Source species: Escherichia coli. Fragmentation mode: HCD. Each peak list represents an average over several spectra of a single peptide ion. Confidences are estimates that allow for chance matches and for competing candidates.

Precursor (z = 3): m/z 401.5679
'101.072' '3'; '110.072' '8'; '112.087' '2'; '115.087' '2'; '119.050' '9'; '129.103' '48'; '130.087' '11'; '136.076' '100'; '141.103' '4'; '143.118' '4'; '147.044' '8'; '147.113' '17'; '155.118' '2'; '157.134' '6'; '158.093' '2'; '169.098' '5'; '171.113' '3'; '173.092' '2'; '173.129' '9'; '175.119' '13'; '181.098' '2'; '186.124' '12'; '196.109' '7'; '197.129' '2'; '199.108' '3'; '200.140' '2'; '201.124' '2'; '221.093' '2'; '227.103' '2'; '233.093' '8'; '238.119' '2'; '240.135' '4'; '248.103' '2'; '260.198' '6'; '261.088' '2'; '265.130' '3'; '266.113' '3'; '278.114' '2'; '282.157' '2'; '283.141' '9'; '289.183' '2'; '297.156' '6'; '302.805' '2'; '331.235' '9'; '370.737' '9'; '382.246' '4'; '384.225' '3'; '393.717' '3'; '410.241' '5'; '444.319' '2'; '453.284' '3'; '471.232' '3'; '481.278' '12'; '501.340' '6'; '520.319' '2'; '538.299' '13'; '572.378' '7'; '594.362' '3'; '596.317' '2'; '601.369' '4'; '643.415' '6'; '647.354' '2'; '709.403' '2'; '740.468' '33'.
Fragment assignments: {"y1": 147.113, "y2": 260.198, "y3": 331.235, "y4": 444.319, "y5": 501.340, "y6": 572.378, "y7": 643.415, "y8": 740.468, "y8++": 370.737, "y11++": 520.319, "b2": 278.114, "y1-H2O": 129.103, "y1-NH3": 130.087, "b2-NH3": 261.088, "internal PA-CO": 141.103, "internal GI-CO": 143.118, "internal PA": 169.098, "internal GI": 171.113, "internal GK": 186.124, "internal PAA": 240.135, "internal PAAG": 297.156, "internal PAAGI": 410.241, "internal PAAGIA": 481.278, "Imm-Y": 136.076}
Putative peptide: YNGKPAAGIAIK
How sure: 99%
PTMs: none
Molecular formula: C55H91N15O15
Backbone bonds with an ion: 10 of 11
Source protein: Multidrug resistance protein MdtF (mdtF, P37637)
Organism: Escherichia coli
Residues whose order the peaks leave open: G3-K4